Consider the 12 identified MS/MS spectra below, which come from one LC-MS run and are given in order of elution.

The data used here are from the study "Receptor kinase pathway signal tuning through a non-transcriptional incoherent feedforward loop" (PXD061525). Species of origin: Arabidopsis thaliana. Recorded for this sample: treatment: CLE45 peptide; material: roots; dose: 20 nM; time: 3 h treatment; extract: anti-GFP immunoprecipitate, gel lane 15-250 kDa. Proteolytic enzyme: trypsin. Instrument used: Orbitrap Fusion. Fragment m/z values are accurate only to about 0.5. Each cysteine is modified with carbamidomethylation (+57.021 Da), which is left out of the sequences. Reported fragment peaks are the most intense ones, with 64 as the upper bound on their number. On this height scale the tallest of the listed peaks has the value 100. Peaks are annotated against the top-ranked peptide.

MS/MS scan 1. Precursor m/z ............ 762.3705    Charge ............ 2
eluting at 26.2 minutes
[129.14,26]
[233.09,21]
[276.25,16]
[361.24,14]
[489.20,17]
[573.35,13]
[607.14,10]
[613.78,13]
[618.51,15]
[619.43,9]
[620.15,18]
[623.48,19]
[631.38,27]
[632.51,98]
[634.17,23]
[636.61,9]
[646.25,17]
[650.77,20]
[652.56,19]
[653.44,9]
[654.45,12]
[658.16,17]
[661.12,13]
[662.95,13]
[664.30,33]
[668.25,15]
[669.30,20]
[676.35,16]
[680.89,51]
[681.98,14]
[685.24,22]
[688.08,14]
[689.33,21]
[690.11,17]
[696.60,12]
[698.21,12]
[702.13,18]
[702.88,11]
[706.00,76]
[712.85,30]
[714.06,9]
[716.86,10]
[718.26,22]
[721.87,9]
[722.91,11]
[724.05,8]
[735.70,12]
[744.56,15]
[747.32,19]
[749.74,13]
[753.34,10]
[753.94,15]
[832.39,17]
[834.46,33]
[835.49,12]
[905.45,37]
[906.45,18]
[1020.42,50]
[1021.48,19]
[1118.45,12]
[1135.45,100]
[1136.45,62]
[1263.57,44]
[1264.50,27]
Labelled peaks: 489.20 is y4 | 747.32 is y6 | 834.46 is y7 | 905.45 is y8 | 1020.42 is y9 | 1135.45 is y10 | 1263.57 is y11 | 632.51 is y11²⁺ | 706.00 is y12²⁺ | 1118.45 is y10-NH3 | 233.09 is a2 | 361.24 is a3 or y3 | 753.34 is prec-H2O²⁺ | 835.49 is y7 isotope | 1021.48 is y9 isotope | 1136.45 is y10 isotope | 1264.50 is y11 isotope
ID: IFKDDASEEKGER (0.99)
Theoretical neutral mass: 1522.7264 Da; Share of listed intensity explained: 46%; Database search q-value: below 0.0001

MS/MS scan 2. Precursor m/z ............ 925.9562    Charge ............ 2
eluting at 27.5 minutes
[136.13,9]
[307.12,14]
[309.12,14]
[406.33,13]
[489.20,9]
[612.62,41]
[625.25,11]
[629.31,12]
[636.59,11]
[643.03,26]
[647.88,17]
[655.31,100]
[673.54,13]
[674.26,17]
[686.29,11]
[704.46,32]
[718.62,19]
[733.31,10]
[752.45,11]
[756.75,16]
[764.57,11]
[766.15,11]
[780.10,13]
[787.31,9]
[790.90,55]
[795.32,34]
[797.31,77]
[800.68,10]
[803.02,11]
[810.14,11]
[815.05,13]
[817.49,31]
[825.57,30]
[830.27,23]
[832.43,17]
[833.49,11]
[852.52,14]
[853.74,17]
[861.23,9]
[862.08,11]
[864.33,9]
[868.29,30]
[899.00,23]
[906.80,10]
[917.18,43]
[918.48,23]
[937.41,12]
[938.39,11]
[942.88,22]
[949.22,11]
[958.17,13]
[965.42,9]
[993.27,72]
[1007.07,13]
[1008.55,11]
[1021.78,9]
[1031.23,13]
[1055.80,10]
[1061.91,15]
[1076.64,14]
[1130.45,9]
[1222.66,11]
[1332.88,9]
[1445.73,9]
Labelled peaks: 307.12 is y2 | 406.33 is y3 | 832.43 is y7 | 862.08 is y14²⁺ | 1445.73 is b12 | 917.18 is prec-H2O²⁺ | 136.13 is Imm-Y | 833.49 is y7 isotope
ID: KNEYNQNKPTDIVCK (0.90)
Theoretical neutral mass: 1849.8992 Da; Share of listed intensity explained: 10%; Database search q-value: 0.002

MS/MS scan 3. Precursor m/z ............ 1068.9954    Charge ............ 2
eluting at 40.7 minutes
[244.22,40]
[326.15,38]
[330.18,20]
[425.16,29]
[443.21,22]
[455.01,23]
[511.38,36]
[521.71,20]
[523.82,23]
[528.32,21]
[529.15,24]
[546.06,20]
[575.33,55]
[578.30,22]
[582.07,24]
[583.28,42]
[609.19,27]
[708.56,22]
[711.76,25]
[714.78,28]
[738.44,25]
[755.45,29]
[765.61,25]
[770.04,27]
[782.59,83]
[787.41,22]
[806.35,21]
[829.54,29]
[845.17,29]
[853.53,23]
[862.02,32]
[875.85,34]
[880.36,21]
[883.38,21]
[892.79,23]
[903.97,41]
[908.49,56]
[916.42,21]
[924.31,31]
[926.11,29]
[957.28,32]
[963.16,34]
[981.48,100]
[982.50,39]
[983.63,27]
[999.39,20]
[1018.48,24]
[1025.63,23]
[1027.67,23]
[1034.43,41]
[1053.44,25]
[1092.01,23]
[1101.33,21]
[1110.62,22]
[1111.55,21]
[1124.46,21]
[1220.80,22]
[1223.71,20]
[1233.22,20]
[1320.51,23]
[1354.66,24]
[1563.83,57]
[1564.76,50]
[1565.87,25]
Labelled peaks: 244.22 is y2 | 511.38 is y5 | 755.45 is y7 | 981.48 is y9 | 1110.62 is y10 | 1563.83 is y14 | 782.59 is y14²⁺ | 738.44 is y7-NH3 | 443.21 is b4-H2O | 1354.66 is a12 | 982.50 is y9 isotope | 1564.76 is y14 isotope
ID: EDESLPLDQEPEDEAPVPK (0.90)
Theoretical neutral mass: 2135.9746 Da; Share of listed intensity explained: 27%; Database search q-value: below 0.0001

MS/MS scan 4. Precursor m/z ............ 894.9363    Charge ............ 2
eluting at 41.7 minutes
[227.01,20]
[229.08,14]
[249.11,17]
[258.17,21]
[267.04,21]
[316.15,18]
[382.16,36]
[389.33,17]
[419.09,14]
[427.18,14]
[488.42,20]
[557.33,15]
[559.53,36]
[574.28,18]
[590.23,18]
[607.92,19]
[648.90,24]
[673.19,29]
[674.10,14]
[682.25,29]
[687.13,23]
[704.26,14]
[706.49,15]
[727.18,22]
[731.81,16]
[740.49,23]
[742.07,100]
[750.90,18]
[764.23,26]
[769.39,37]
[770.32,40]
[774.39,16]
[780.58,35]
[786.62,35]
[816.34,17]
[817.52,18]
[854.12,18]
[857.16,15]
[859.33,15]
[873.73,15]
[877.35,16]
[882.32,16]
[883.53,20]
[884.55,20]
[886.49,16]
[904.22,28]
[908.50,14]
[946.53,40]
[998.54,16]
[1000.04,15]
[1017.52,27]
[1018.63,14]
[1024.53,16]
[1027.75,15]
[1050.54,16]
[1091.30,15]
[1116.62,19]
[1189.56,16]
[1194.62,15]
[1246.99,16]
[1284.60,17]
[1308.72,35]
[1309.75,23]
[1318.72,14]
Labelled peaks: 488.42 is y4 | 559.53 is y5 | 1308.72 is y12 | 267.04 is b2 | 382.16 is b3 | 816.34 is b7 | 258.17 is y2-H2O | 249.11 is b2-H2O | 998.54 is b9-H2O | 1309.75 is y12 isotope
ID: EHDVDGYTVDVALVEK (0.90)
Theoretical neutral mass: 1787.8578 Da; Share of listed intensity explained: 17%; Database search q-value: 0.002

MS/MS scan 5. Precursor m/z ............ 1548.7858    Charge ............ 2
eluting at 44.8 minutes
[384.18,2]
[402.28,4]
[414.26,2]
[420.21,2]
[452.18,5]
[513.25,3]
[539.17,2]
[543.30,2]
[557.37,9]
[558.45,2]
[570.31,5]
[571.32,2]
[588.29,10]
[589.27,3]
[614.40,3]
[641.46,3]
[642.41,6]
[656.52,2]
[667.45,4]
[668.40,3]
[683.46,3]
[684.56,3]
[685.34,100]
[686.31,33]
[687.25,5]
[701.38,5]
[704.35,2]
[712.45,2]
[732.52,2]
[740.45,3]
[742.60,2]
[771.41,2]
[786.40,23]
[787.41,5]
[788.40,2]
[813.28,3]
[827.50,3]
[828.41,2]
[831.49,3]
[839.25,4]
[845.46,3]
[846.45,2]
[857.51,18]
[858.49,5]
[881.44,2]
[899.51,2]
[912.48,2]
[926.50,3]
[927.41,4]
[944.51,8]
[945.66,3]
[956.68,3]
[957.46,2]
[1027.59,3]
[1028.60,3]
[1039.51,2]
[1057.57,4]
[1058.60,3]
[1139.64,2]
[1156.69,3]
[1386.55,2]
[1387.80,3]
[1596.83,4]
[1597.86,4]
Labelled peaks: 420.21 is y4 | 588.29 is y6 | 685.34 is y7 | 786.40 is y8 | 857.51 is y9 | 956.68 is y10 | 1027.59 is y11 | 1596.83 is y16 | 701.38 is b8 | 788.40 is b9 | 845.46 is b10 | 944.51 is b11 | 1057.57 is b12 | 1597.86 is b18 | 402.28 is y4-H2O | 570.31 is y6-H2O | 667.45 is y7-H2O | 683.46 is b8-H2O | 771.41 is b9-NH3 | 827.50 is b10-H2O | 926.50 is b11-H2O | 1039.51 is b12-H2O | 589.27 is y6 isotope | 686.31 is y7 isotope | 787.41 is y8 isotope | 846.45 is b10 isotope | 858.49 is y9 isotope | 945.66 is b11 isotope | 1058.60 is b12 isotope
ID: ISGVSAEGSGVIVEGSAPITEEAVATPPAADSK (0.99)
Theoretical neutral mass: 3095.5510 Da; Share of listed intensity explained: 72%; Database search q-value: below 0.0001

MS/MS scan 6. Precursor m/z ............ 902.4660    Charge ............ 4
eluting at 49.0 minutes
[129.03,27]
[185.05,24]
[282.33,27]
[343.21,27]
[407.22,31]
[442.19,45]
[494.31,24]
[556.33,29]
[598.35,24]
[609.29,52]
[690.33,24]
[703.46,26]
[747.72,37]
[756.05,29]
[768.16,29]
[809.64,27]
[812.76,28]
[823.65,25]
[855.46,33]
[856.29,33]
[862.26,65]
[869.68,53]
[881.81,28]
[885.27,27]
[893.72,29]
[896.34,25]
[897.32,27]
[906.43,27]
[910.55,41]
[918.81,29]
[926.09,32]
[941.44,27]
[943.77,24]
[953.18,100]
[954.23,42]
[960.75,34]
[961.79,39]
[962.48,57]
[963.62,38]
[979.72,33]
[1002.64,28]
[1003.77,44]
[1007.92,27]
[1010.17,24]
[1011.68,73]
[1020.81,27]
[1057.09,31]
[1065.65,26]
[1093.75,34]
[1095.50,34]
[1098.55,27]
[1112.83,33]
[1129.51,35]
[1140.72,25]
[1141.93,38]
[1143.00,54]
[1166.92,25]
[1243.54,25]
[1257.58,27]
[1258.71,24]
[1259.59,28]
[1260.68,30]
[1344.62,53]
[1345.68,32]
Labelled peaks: 407.22 is y3 | 494.31 is y4 | 609.29 is y5 | 855.46 is y7 | 1257.58 is y11 | 1344.62 is y12 | 756.05 is b14²⁺ | 862.26 is b16²⁺ | 918.81 is b17²⁺ | 962.48 is b18²⁺ | 1011.68 is b19²⁺ | 129.03 is y1-H2O | 690.33 is y6-H2O | 953.18 is b18-H2O²⁺ | 1166.92 is b22-H2O²⁺ | 343.21 is a3 | 1002.64 is b19-H2O²⁺ or y28-H2O³⁺ | 1258.71 is y11 isotope | 1345.68 is y12 isotope
ID: EIKVNITEKPIASSPDLSVLQSEDSAFVDSPYK (0.90)
Theoretical neutral mass: 3605.8352 Da; Share of listed intensity explained: 35%; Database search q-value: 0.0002

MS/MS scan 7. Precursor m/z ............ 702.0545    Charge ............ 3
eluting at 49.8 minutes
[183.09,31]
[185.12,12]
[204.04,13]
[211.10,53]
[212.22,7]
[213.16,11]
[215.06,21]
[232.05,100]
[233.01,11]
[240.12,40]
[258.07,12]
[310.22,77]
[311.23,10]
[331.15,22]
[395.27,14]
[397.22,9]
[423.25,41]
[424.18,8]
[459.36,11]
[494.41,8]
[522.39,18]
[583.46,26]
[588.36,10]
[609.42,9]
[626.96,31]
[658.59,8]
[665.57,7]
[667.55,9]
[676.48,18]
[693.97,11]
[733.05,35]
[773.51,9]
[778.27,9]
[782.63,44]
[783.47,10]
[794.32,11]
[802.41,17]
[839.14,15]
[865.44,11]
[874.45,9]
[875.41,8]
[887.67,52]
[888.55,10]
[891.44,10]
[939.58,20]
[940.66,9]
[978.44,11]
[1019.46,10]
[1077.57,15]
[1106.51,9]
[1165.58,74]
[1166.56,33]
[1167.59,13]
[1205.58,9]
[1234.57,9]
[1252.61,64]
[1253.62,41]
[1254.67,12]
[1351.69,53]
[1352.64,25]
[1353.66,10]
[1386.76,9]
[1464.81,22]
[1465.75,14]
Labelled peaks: 459.36 is y4 | 588.36 is y5 | 802.41 is y7 | 1252.61 is y11 | 626.96 is y11²⁺ | 1351.69 is y12 | 676.48 is y12²⁺ | 1464.81 is y13 | 733.05 is y13²⁺ | 782.63 is y14²⁺ | 839.14 is y15²⁺ | 887.67 is y16²⁺ | 232.05 is b2 | 331.15 is b3 | 258.07 is y2-NH3 | 1234.57 is y11-H2O | 667.55 is y12-H2O²⁺ | 773.51 is y14-H2O²⁺ | 204.04 is a2 | 583.46 is y10²⁺ or b11²⁺ | 939.58 is y8 or b9 | 1165.58 is y10 or b11 | 1253.62 is y11 isotope | 1352.64 is y12 isotope | 1465.75 is y13 isotope
ID: ACVPLVIVSPEHTIEALQK (0.99)
Theoretical neutral mass: 2103.1398 Da; Share of listed intensity explained: 54%; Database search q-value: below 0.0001

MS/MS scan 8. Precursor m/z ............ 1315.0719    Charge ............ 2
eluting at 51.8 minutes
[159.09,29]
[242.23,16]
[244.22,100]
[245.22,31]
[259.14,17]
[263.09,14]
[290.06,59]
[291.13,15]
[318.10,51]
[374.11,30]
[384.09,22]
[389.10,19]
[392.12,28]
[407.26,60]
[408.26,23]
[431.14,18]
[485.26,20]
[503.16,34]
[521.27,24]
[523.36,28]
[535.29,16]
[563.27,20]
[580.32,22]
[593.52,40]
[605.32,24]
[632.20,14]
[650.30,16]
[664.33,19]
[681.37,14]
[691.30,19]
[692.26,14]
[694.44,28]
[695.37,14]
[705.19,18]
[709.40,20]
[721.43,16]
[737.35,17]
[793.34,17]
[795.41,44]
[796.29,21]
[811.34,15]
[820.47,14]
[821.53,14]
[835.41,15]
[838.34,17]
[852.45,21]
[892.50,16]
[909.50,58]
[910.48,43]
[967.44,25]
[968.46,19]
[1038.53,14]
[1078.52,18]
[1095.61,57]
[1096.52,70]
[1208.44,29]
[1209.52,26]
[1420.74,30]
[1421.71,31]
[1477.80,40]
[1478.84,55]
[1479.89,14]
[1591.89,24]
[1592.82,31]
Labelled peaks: 244.22 is y2 | 407.26 is y3 | 593.52 is y4 | 694.44 is y5 | 795.41 is y6 | 909.50 is y7 | 1095.61 is y8 | 1420.74 is y11 | 1477.80 is y12 | 1591.89 is y13 | 318.10 is b2 | 580.32 is b4 | 709.40 is b5 | 838.34 is b6 | 967.44 is b7 | 1038.53 is b8 | 1209.52 is b10 | 1421.71 is b12 | 892.50 is y7-NH3 | 1078.52 is y8-NH3 | 563.27 is b4-NH3 | 691.30 is b5-H2O | 820.47 is b6-H2O | 290.06 is a2 | 681.37 is a5 | 408.26 is y3 isotope | 695.37 is y5 isotope | 796.29 is y6 isotope | 910.48 is y7 isotope | 968.46 is b7 isotope
ID: WMFDEEEANGPDIWNTTWYPK (0.99)
Theoretical neutral mass: 2628.1267 Da; Share of listed intensity explained: 55%; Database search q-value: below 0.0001

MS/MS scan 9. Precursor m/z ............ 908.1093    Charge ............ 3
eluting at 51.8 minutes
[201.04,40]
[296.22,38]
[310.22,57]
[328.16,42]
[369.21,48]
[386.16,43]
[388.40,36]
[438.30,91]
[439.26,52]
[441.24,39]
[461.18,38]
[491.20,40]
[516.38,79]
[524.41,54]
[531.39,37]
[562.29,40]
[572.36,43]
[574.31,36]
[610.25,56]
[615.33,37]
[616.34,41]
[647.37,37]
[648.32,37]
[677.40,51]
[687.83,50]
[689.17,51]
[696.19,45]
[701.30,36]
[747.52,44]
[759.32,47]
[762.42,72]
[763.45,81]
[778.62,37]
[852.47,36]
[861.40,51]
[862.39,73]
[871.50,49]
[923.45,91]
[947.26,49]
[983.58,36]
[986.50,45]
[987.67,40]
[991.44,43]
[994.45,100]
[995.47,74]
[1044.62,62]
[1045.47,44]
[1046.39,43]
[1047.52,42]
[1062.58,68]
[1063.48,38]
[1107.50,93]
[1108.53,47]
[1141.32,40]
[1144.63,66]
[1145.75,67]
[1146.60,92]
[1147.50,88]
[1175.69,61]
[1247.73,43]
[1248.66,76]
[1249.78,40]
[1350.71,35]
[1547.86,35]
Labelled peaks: 562.29 is y5 | 677.40 is y6 | 923.45 is y8 | 994.45 is y9 | 1107.50 is y10 | 1547.86 is y14 | 461.18 is b4 | 574.31 is b5 | 687.83 is b13²⁺ | 995.47 is y9 isotope | 1108.53 is y10 isotope
ID: IM[Oxidation]SLIDSGNVEPTELLADMDSQISK (0.90)
Theoretical neutral mass: 2721.3089 Da; Share of listed intensity explained: 20%; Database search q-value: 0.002

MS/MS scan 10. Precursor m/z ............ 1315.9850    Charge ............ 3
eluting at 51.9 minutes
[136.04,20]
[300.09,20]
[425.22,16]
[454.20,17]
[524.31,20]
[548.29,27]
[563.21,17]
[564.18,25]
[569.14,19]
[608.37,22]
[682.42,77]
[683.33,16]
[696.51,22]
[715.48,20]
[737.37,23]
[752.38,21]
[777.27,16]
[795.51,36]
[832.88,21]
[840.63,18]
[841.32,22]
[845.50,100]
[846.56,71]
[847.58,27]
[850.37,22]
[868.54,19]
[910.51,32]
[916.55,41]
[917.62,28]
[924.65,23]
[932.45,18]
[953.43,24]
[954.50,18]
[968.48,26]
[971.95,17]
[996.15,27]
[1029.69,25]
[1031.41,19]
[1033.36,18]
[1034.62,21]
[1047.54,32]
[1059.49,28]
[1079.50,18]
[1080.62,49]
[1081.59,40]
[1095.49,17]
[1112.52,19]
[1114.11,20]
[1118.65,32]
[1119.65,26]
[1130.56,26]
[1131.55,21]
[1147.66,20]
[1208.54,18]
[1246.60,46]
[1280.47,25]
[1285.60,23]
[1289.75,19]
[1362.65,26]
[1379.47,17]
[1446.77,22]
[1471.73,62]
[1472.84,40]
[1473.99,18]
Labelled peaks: 564.18 is y6 | 845.50 is y9 | 916.55 is y10 | 1047.54 is y11 | 524.31 is y11²⁺ | 1118.65 is y12 | 1246.60 is y13 | 1471.73 is y15 | 850.37 is y17²⁺ | 1280.47 is y26²⁺ | 1059.49 is b9 | 1130.56 is b10 | 454.20 is b4-H2O | 1112.52 is b10-H2O | 1079.50 is b21-H2O²⁺ | 917.62 is y10 isotope | 1119.65 is y12 isotope | 1131.55 is b10 isotope | 1472.84 is y15 isotope
ID: VDKETLEMLASLGMSDTPGISAVEPQQAMAPIAAFGGGR (0.90)
Theoretical neutral mass: 3944.9322 Da; Share of listed intensity explained: 36%; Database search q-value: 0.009

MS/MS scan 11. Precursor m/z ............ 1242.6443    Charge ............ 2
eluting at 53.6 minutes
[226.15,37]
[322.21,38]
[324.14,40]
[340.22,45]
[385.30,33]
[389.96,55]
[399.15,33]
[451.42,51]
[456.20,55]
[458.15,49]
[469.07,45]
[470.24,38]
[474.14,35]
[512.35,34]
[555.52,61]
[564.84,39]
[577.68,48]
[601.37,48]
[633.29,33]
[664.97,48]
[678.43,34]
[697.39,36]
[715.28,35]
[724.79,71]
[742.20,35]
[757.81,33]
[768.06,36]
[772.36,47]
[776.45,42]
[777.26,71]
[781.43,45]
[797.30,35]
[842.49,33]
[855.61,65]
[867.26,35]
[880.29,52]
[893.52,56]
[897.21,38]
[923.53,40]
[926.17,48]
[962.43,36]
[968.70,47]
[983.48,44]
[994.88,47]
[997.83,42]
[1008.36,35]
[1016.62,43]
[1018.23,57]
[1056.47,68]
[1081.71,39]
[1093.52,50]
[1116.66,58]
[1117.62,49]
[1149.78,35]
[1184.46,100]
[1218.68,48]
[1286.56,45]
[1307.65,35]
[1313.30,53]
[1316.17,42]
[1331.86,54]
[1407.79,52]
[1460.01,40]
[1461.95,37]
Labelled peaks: 385.30 is y3 | 555.52 is y5 | 781.43 is y7 | 1116.66 is y10 | 1460.01 is y13 | 340.22 is b3 | 469.07 is b4 | 322.21 is b3-H2O | 1117.62 is y10 isotope
ID: NPQEPSCLVELTGYDLIGLPLR (0.90)
Theoretical neutral mass: 2483.2730 Da; Share of listed intensity explained: 14%; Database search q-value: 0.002

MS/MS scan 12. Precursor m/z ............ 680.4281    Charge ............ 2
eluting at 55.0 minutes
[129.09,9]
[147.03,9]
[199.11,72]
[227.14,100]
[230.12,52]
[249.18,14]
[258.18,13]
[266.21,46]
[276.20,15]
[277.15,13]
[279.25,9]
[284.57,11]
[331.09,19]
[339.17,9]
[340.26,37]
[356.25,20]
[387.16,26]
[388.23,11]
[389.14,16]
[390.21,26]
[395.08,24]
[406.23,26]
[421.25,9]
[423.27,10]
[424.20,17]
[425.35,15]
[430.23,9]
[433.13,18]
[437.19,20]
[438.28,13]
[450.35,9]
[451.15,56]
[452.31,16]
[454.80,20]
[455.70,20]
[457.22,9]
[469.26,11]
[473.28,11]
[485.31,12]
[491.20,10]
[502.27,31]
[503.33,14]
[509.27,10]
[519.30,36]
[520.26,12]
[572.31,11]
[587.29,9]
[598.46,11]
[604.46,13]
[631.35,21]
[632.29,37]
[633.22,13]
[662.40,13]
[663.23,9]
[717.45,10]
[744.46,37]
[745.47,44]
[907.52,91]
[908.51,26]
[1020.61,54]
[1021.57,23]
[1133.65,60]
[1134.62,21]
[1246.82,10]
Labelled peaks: 147.03 is y1 | 276.20 is y2 | 389.14 is y3 | 502.27 is y4 | 631.35 is y5 | 744.46 is y6 | 907.52 is y7 | 1020.61 is y8 | 1133.65 is y9 | 1246.82 is y10 | 227.14 is b2 | 340.26 is b3 | 129.09 is y1-H2O | 258.18 is y2-H2O | 485.31 is y4-NH3 | 598.46 is b5-H2O | 199.11 is a2 | 503.33 is y4 isotope | 908.51 is y7 isotope | 1021.57 is y8 isotope | 1134.62 is y9 isotope
ID: LLLLYLELIEK (0.99)
Theoretical neutral mass: 1358.8425 Da; Share of listed intensity explained: 46%; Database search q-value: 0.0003